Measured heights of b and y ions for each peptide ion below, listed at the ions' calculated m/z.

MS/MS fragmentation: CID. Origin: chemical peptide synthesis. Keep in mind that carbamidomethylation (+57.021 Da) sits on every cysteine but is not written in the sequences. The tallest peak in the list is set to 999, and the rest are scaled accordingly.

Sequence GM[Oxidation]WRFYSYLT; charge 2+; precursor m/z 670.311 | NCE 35
(205.064, 2) (b2)
(233.150, 21) (y2)
(391.143, 3) (b3)
(396.213, 8) (y3)
(429.192, 1) (b6^2+)
(475.243, 2) (y7^2+)
(483.245, 11) (y4)
(547.245, 17) (b4)
(554.239, 120) (b8^2+)
(568.282, 6) (y8^2+)
(610.781, 999) (b9^2+)
(641.800, 87) (y9^2+)
(646.308, 13) (y5)
(694.313, 8) (b5)
(793.377, 7) (y6)
(857.376, 48) (b6)
(944.408, 32) (b7)
(949.478, 5) (y7)
(1107.472, 129) (b8)
(1135.557, 9) (y8)
(1220.556, 16) (b9)

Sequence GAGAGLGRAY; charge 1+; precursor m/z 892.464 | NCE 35
(253.118, 4) (y2)
(257.124, 3) (b4)
(314.146, 22) (b5)
(409.219, 247) (y3)
(427.230, 60) (b6)
(466.241, 194) (y4)
(484.251, 20) (b7)
(579.325, 65) (y5)
(636.346, 113) (y6)
(640.353, 999) (b8)
(707.383, 96) (y7)
(711.390, 356) (b9)
(764.405, 188) (y8)
(835.442, 47) (y9)

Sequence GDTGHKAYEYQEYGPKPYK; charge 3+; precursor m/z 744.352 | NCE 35
(234.596, 15) (b5^2+)
(268.166, 24) (y4^2+)
(274.103, 33) (b3)
(310.176, 98) (y2)
(331.125, 31) (b4)
(334.162, 7) (b7^2+)
(345.203, 94) (y6^2+)
(407.229, 475) (y3)
(426.734, 229) (y7^2+)
(468.184, 168) (b5)
(480.215, 113) (b9^2+)
(491.256, 67) (y8^2+)
(535.324, 147) (y4)
(555.285, 168) (y9^2+)
(561.746, 219) (b10^2+)
(596.279, 226) (b6)
(625.775, 327) (b11^2+)
(632.377, 384) (y5)
(636.817, 393) (y10^2+)
(689.398, 842) (y6)
(690.297, 999) (b12^2+)
(701.338, 554) (y11^2+)
(771.828, 108) (b13^2+)
(782.870, 189) (y12^2+)
(800.339, 171) (b14^2+)
(818.388, 554) (y13^2+)
(830.379, 165) (b8)
(848.866, 144) (b15^2+)
(852.461, 918) (y7)
(882.436, 568) (y14^2+)
(912.913, 504) (b16^2+)
(950.965, 199) (y15^2+)
(959.422, 401) (b9)
(961.439, 124) (b17^2+)
(979.476, 218) (y16^2+)
(981.504, 602) (y8)
(1030.000, 124) (y17^2+)
(1042.971, 461) (b18^2+)
(1087.513, 65) (y18^2+)
(1109.563, 125) (y9)
(1122.485, 173) (b10)
(1250.544, 125) (b11)
(1272.626, 73) (y10)
(1379.586, 136) (b12)
(1401.668, 8) (y11)
(1542.650, 121) (b13)
(1599.671, 90) (b14)
(1635.769, 19) (y13)

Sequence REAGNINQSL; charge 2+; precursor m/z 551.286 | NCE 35
(219.134, 231) (y2)
(286.151, 42) (b2)
(321.172, 13) (b6^2+)
(347.193, 72) (y3)
(357.188, 45) (b3)
(378.193, 33) (b7^2+)
(414.210, 29) (b4)
(442.223, 287) (b8^2+)
(461.235, 298) (y4)
(485.739, 999) (b9^2+)
(528.253, 171) (b5)
(574.320, 48) (y5)
(641.337, 565) (b6)
(688.362, 14) (y6)
(745.384, 23) (y7)
(755.379, 211) (b7)
(816.421, 36) (y8)
(883.438, 509) (b8)
(945.464, 1) (y9)
(970.470, 30) (b9)

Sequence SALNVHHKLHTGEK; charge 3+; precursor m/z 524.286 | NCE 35
(147.113, 1) (y1)
(159.076, 30) (b2)
(167.092, 2) (y3^2+)
(217.616, 6) (y4^2+)
(272.160, 25) (b3)
(276.155, 12) (y2)
(286.145, 10) (y5^2+)
(333.177, 22) (y3)
(380.198, 3) (b7^2+)
(386.203, 37) (b4)
(406.735, 41) (y7^2+)
(434.225, 45) (y4)
(444.246, 54) (b8^2+)
(475.264, 104) (y8^2+)
(485.272, 29) (b5)
(500.788, 61) (b9^2+)
(543.794, 115) (y9^2+)
(569.317, 27) (b10^2+)
(571.283, 59) (y5)
(593.328, 105) (y10^2+)
(619.841, 12) (b11^2+)
(622.331, 42) (b6)
(648.352, 24) (b12^2+)
(650.349, 434) (y11^2+)
(684.367, 75) (y6)
(706.891, 999) (y12^2+)
(712.873, 122) (b13^2+)
(742.410, 65) (y13^2+)
(759.390, 25) (b7)
(812.462, 21) (y7)
(887.485, 7) (b8)
(949.521, 21) (y8)
(1000.569, 3) (b9)
(1086.580, 2) (y9)
(1137.628, 1) (b10)
(1295.697, 1) (b12)

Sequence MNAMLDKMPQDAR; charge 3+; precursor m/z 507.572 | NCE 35
(175.119, 8) (y1)
(181.095, 5) (y3^2+)
(246.091, 281) (b2)
(246.156, 281) (y2)
(293.651, 205) (y5^2+)
(317.128, 152) (b3)
(359.171, 32) (y6^2+)
(361.183, 28) (y3)
(423.219, 57) (y7^2+)
(448.168, 48) (b4)
(468.211, 56) (b8^2+)
(480.732, 198) (y8^2+)
(489.242, 136) (y4)
(537.274, 364) (y9^2+)
(561.252, 30) (b5)
(580.767, 7) (b10^2+)
(586.294, 245) (y5)
(602.794, 485) (y10^2+)
(638.280, 999) (b11^2+)
(638.313, 999) (y11^2+)
(676.279, 36) (b6)
(695.334, 459) (y12^2+)
(717.335, 30) (y6)
(804.374, 38) (b7)
(845.430, 6) (y7)
(935.415, 71) (b8)
(960.457, 6) (y8)
(1032.468, 2) (b9)
(1073.541, 1) (y9)

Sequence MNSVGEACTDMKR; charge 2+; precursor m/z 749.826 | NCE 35
(246.091, 70) (b2)
(303.214, 32) (y2)
(333.123, 63) (b3)
(432.191, 26) (b4)
(434.254, 152) (y3)
(441.202, 90) (y7^2+)
(489.213, 26) (b5)
(534.234, 72) (y9^2+)
(549.281, 92) (y4)
(583.768, 218) (y10^2+)
(618.255, 122) (b6)
(627.284, 488) (y11^2+)
(650.329, 172) (y5)
(662.770, 21) (b12^2+)
(684.306, 278) (y12^2+)
(689.292, 86) (b7)
(810.360, 276) (y6)
(849.323, 55) (b8)
(881.397, 467) (y7)
(950.371, 11) (b9)
(1010.439, 224) (y8)
(1065.398, 102) (b10)
(1067.461, 999) (y9)
(1166.529, 115) (y10)
(1196.438, 14) (b11)
(1253.561, 159) (y11)
(1324.533, 33) (b12)
(1367.604, 12) (y12)